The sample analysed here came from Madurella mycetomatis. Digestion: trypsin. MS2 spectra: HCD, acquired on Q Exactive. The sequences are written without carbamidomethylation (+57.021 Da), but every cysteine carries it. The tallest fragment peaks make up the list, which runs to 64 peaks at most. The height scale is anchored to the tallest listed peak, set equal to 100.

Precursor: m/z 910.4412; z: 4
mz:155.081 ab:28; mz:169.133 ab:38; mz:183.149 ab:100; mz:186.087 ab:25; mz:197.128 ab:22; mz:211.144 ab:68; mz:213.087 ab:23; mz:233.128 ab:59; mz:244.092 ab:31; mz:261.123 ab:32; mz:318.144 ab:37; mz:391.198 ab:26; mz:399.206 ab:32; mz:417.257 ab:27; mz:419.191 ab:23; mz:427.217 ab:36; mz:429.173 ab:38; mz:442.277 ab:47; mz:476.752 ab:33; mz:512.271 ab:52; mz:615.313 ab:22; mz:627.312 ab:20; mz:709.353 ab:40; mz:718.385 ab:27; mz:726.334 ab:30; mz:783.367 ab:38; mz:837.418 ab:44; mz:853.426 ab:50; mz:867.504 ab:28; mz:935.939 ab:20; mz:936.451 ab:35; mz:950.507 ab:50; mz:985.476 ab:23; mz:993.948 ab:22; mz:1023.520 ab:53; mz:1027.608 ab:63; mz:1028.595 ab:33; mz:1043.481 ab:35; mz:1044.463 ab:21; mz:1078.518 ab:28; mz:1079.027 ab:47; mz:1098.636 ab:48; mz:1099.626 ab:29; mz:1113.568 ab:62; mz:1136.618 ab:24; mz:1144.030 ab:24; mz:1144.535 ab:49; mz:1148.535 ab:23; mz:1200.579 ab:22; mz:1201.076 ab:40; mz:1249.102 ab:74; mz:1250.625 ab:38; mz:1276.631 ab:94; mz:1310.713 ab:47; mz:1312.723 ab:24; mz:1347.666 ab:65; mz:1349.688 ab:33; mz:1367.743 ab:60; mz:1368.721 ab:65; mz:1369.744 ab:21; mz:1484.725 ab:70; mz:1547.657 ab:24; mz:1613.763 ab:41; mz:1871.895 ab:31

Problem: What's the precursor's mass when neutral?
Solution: Multiplying (m/z − 1.00728) by 4 gives a neutral mass of 3637.736 Da.

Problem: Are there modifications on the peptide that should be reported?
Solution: Nope.

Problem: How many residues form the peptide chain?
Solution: The peptide is 31 residues long.

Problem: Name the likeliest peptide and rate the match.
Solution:
1. ANQDPVTGPYVPLMGIDAWEHAYYLQYENRK: 99%

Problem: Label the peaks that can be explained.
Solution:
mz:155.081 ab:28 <n/a>; mz:169.133 ab:38 <n/a>; mz:183.149 ab:100 <n/a>; mz:186.087 ab:25 <b2>; mz:197.128 ab:22 <n/a>; mz:211.144 ab:68 <n/a>; mz:213.087 ab:23 <n/a>; mz:233.128 ab:59 <n/a>; mz:244.092 ab:31 <n/a>; mz:261.123 ab:32 <n/a>; mz:318.144 ab:37 <GPY internal>; mz:391.198 ab:26 <n/a>; mz:399.206 ab:32 <PLMG internal>; mz:417.257 ab:27 <y3>; mz:419.191 ab:23 <TGPY internal>; mz:427.217 ab:36 <n/a>; mz:429.173 ab:38 <b4>; mz:442.277 ab:47 <n/a>; mz:476.752 ab:33 <n/a>; mz:512.271 ab:52 <n/a>; mz:615.313 ab:22 <PVTGPY internal>; mz:627.312 ab:20 <PLMGID internal>; mz:709.353 ab:40 <y5>; mz:718.385 ab:27 <n/a>; mz:726.334 ab:30 <b7>; mz:783.367 ab:38 <b8>; mz:837.418 ab:44 <y6>; mz:853.426 ab:50 <n/a>; mz:867.504 ab:28 <n/a>; mz:935.939 ab:20 <y14^2+>; mz:936.451 ab:35 <n/a>; mz:950.507 ab:50 <y7>; mz:985.476 ab:23 <n/a>; mz:993.948 ab:22 <n/a>; mz:1023.520 ab:53 <n/a>; mz:1027.608 ab:63 <n/a>; mz:1028.595 ab:33 <n/a>; mz:1043.481 ab:35 <b10>; mz:1044.463 ab:21 <n/a>; mz:1078.518 ab:28 <y17^2+>; mz:1079.027 ab:47 <y17^2+ M+1>; mz:1098.636 ab:48 <n/a>; mz:1099.626 ab:29 <n/a>; mz:1113.568 ab:62 <y8>; mz:1136.618 ab:24 <n/a>; mz:1144.030 ab:24 <y18^2+>; mz:1144.535 ab:49 <y18^2+ M+1>; mz:1148.535 ab:23 <n/a>; mz:1200.579 ab:22 <y19^2+>; mz:1201.076 ab:40 <y19^2+ M+1>; mz:1249.102 ab:74 <y20^2+>; mz:1250.625 ab:38 <n/a>; mz:1276.631 ab:94 <y9>; mz:1310.713 ab:47 <n/a>; mz:1312.723 ab:24 <n/a>; mz:1347.666 ab:65 <y10>; mz:1349.688 ab:33 <n/a>; mz:1367.743 ab:60 <n/a>; mz:1368.721 ab:65 <n/a>; mz:1369.744 ab:21 <n/a>; mz:1484.725 ab:70 <y11>; mz:1547.657 ab:24 <n/a>; mz:1613.763 ab:41 <y12>; mz:1871.895 ab:31 <n/a>

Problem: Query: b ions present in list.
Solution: b2, b4, b7, b8 and b10.

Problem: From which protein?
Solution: Superoxide dismutase (MMYC01_204721, A0A175W7X9), residues 180 to 210.